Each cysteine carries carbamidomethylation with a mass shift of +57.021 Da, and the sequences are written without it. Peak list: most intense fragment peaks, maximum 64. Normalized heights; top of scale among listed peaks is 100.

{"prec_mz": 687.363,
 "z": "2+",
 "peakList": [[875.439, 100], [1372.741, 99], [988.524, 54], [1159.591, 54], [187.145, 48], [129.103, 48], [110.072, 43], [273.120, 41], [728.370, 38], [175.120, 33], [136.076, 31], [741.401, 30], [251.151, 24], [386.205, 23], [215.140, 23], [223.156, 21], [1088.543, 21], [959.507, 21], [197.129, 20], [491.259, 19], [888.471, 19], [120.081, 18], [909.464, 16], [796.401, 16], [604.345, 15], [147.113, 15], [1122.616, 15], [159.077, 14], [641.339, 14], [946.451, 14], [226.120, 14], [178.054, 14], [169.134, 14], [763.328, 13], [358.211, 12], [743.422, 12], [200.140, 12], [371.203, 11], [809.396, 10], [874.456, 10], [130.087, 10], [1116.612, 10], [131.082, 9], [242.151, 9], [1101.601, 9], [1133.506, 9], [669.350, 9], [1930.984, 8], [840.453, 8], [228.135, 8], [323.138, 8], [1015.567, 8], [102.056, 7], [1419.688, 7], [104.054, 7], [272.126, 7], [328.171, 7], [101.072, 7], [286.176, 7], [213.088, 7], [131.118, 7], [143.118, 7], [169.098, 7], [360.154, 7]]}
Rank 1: SANLLFSHELSR (99%)
Modifications: none | Chemical formula: C60H96N18O19 | Calculated mass: 1372.7099 Da | Backbone bonds with an ion: 7 of 11 | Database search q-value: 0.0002 | Species: Streptomyces rimosus
Assigned peaks:
  102.056 immonium E
  110.072 immonium H
  120.081 immonium F
  131.082 a2
  159.077 b2
  175.120 y1
  273.120 b3
  358.211 y3-NH3
  386.205 b4
  641.339 y5
  728.370 y6
  875.439 y7
  988.524 y8
  1101.601 y9
Probably mixed in: TIAEAFHIASTGR, 2+, precursor 687.36. Ions: b2 215.140, b3 286.176, y5 491.259, y6 604.345, y7 741.401, y8 888.471, y9 959.507, y11 1159.591

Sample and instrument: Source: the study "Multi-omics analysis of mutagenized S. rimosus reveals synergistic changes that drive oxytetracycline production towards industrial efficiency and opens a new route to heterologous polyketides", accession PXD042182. This sample is of Streptomyces rimosus subsp. rimosus origin. Sample conditions: material: cells. The digest was prepared with trypsin. The instrument in this experiment was Q Exactive HF. Processing: isotope clusters collapsed and converted to charge 1; other peaks left as measured.